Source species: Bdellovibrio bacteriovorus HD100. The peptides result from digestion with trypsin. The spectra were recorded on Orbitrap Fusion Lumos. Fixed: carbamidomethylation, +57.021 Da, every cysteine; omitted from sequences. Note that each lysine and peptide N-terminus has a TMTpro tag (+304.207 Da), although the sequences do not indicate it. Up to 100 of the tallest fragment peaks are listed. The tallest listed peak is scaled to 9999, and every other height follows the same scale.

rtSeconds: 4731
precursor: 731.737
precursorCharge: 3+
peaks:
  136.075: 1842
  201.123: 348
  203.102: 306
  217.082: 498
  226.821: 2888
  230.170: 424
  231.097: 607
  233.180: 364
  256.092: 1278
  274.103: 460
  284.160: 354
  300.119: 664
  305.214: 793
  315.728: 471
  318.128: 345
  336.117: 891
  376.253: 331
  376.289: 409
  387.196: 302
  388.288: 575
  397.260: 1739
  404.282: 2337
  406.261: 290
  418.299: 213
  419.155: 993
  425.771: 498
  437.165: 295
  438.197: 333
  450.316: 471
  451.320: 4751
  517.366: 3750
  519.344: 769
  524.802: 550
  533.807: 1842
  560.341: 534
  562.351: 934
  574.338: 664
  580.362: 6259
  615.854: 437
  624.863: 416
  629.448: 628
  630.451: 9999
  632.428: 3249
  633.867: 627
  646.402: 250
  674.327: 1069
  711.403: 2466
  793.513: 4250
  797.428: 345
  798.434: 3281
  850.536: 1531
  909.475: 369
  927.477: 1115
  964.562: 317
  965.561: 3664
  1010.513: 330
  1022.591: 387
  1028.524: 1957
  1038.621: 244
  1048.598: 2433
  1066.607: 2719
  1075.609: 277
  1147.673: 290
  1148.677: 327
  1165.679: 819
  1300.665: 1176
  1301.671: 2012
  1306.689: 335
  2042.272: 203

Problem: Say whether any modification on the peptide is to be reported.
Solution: Nope.

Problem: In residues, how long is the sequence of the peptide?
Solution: A total of 14 residues.

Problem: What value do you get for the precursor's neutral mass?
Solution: 2192.189 Da = 3 × (m/z − 1.00728).

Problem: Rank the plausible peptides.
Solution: VILYGDTVTESMEK (high, 99%)

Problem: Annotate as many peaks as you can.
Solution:
mz,ion
451.320,y1
580.362,y2
711.403,y3
798.434,y4
927.477,y5
1028.524,y6
404.282,b1
517.366,b2
630.451,b3
793.513,b4
850.536,b5
965.561,b6
1066.607,b7
1165.679,b8
562.351,y2-H2O
1010.513,y6-H2O
1048.598,b7-H2O
1147.673,b8-H2O
376.289,a1
1038.621,a7
201.123,int. TV
203.102,int. TE-CO
217.082,int. DT
231.097,int. TE
256.092,int. GDT-H2O
274.103,int. GDT
300.119,int. TES-H2O
318.128,int. TES
336.117,int. YGD
437.165,int. YGDT
136.075,imm(Y)
305.214,cleaved tag
1148.677,b8-H2O 13C

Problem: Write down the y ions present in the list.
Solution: y1, y2, y3, y4, y5 and y6.

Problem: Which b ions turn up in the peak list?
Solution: b1, b2, b3, b4, b5, b6, b7 and b8.

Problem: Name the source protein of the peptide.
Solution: UvrABC system protein B (uvrB, Q6MKS1), residues 608 to 621.

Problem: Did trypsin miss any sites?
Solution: None were missed.